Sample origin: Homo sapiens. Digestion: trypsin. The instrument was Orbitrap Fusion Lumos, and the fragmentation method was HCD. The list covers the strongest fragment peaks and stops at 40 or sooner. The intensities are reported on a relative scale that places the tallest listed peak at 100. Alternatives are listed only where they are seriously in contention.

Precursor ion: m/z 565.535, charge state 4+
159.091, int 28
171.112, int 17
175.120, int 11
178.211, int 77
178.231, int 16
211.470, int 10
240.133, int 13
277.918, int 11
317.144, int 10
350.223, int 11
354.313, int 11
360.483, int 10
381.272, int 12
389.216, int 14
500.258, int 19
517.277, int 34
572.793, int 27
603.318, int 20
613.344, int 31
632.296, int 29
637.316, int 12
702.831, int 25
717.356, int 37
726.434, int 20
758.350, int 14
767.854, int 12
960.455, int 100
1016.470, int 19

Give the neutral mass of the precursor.
Using (m/z − 1.00728) × 4, the mass is 2258.111 Da.

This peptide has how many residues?
It contains 17 residues.

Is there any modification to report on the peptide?
Yes, list a diglycine remnant of ubiquitin on K2.

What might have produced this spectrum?
WK(+114.04)ALIEMEKQQQDQVDR
Certainty: confident
Alternative assignments: none close

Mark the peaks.
517.277 -> y4, 613.344 -> b4, 632.296 -> y5, 159.091 -> imm. W, 572.793 -> y9++, 702.831 -> y11++, 726.434 -> b5, 1016.470 -> y8, 500.258 -> b3, 389.216 -> y3, 758.350 -> y12-H2O++, 637.316 -> y10++, 175.120 -> y1

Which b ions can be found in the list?
b3, b4 and b5.